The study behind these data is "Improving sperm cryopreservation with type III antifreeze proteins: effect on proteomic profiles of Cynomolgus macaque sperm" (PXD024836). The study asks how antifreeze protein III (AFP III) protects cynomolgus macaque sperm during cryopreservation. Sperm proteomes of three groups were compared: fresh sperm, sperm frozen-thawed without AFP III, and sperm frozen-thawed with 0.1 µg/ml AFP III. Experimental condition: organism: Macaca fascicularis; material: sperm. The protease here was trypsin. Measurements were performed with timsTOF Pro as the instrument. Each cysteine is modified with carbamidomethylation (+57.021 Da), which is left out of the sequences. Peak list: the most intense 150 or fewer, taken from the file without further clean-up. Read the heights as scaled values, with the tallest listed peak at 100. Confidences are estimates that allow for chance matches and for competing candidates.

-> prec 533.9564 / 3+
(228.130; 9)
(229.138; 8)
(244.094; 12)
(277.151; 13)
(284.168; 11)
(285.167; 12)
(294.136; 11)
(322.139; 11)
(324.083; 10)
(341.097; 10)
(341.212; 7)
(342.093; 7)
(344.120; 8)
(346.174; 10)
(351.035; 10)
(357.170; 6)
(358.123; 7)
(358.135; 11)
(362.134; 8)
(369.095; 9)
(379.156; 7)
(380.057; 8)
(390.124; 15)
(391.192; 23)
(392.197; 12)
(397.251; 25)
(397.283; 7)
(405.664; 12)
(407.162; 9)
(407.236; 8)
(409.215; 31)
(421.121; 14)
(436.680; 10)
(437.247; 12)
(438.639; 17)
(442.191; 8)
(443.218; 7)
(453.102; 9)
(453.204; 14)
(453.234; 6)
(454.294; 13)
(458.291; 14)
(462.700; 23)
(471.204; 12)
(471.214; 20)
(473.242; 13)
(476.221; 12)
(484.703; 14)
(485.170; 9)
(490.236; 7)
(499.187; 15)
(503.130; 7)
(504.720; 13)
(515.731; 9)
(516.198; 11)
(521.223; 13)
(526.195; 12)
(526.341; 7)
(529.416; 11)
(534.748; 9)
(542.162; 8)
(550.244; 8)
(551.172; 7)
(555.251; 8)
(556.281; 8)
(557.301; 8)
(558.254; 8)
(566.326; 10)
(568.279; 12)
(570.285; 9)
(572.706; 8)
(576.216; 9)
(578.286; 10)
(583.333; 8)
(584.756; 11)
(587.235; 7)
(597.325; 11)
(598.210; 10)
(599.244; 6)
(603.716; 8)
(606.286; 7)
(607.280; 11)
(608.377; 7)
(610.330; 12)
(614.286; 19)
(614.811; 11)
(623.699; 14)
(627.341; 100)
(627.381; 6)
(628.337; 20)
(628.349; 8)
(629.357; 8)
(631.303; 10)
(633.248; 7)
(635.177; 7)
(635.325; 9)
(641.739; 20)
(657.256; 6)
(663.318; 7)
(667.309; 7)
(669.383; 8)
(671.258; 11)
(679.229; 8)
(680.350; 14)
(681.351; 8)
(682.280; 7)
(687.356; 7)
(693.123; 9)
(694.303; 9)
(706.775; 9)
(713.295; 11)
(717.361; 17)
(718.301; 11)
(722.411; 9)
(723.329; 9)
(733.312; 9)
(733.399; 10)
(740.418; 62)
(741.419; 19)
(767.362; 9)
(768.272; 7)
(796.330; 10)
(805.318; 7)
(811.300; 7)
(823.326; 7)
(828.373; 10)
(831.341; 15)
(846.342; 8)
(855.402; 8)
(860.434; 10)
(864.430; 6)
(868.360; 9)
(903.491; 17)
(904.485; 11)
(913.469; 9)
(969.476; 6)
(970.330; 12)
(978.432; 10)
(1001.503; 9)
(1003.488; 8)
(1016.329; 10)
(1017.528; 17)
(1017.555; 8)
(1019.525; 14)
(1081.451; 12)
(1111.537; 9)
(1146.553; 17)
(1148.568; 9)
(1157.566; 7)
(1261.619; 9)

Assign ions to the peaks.
y2 +HK at 284.168, y3 +L at 397.251, y5 +TE at 627.341, y6 +L at 740.418, y7 +Y at 903.491, y8 +N at 1017.528, y9 +E at 1146.553, y11^2 +LN at 687.356, b4 at 454.294, b5 +E at 583.333, b7 +NY at 860.434, y6-H2O at 722.411, b6-NH3 at 680.350, internal-ILN at 341.212, internal-LNE at 357.170, internal-NYL at 391.192, internal-LNEN at 471.214, internal-NYL+i at 392.197, y5+i at 628.349, b6-NH3+i at 681.351, y6+i at 741.419

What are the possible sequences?
LILNENYLTELHK (confident, 99%)

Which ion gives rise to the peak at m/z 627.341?
You are looking at y5 at m/z 627.341, which corresponds to the last 5 residues (TELHK), charge 1+.

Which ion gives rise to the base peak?
The annotation at m/z 627.341 is y5, which stands for the last 5 residues (TELHK), charge 1+.

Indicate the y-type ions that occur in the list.
y2, y3, y5, y6, y7, y8, y9 and y11.

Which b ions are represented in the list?
b4, b5 and b7.